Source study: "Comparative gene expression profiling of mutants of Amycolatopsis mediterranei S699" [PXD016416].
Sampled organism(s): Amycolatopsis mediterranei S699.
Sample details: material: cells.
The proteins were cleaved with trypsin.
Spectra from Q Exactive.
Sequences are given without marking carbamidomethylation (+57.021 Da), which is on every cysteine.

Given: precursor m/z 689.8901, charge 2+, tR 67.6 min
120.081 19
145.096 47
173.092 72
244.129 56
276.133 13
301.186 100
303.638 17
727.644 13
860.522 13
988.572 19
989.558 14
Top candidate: TAAFGAFVSLLPGK
Certainty: high
Mods: none | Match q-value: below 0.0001
Annotation:
120.081 19 F immonium
145.096 47 a2
173.092 72 b2
244.129 56 b3
276.133 13 AFG internal
301.186 100 y3
303.638 17 ?
727.644 13 ?
860.522 13 y8
988.572 19 y10
989.558 14 ?